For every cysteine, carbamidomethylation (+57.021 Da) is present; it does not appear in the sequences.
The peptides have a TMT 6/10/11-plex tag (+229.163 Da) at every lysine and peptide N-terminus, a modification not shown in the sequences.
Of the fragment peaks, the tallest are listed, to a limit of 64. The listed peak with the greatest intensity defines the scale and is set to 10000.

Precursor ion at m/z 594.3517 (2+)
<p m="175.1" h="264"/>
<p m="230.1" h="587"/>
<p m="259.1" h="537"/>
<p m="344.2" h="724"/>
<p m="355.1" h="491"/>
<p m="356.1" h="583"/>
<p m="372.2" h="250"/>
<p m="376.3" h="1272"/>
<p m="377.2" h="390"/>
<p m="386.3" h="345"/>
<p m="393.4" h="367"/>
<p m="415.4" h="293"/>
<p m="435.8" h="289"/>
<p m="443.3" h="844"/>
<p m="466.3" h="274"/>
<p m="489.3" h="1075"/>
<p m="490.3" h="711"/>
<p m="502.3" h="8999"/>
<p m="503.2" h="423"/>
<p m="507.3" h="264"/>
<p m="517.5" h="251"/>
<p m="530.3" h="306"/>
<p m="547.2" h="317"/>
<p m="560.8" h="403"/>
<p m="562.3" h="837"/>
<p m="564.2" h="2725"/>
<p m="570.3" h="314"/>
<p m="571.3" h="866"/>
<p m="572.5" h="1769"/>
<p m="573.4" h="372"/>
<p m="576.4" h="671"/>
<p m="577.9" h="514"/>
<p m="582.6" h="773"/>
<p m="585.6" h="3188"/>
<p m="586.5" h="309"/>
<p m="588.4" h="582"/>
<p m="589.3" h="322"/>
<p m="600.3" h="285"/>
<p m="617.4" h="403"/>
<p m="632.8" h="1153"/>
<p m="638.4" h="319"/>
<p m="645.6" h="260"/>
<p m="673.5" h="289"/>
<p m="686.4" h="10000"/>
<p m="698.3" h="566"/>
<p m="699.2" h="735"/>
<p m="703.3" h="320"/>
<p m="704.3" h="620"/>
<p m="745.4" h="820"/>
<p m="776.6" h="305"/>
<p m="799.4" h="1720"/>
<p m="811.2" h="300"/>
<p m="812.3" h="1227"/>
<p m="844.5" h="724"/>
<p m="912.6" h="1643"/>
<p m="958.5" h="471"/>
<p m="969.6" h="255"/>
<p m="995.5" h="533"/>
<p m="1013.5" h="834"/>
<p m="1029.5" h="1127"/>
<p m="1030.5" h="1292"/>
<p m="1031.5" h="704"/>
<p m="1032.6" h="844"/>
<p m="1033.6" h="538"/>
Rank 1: NVQDIITR (99%)
Modified residues: only the fixed ones | Error: +1.3 ppm | Intensity explained: 54% | Bond coverage: 7 of 7 | Protein's organism: Homo sapiens
What each peak is: b4 at 686.4 | y4 at 502.3 | precursor-H2O++ at 585.6 | b5 at 799.4 | b6 at 912.6 | b3 at 571.3 | b2 at 443.3 | b7 at 1013.5 | y6 at 745.4 | b1 at 344.2 | y7 at 844.5 | y2-NH3 at 259.1 | b7-H2O at 995.5 | y4 M+1 at 503.2 | y5 at 617.4 | a2 at 415.4 | y5-NH3 at 600.3 | y1 at 175.1 | y3-NH3 at 372.2

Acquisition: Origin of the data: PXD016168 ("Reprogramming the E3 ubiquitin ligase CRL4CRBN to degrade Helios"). Material from Homo sapiens was analysed. The sample: run type: fraction series; strain: Jurkat; material: cells; health: T-cell acute lymphoblastic leukemia cell line; time: 4 hours; tmt channels: vehicle (DMSO) x3, ALV1 1 µM, ALV2 1 µM; fraction: 1. Protease used: trypsin. The instrument in this experiment was Orbitrap Fusion Lumos; ions were fragmented by CID. Expect fragment mass errors of up to 0.5 m/z.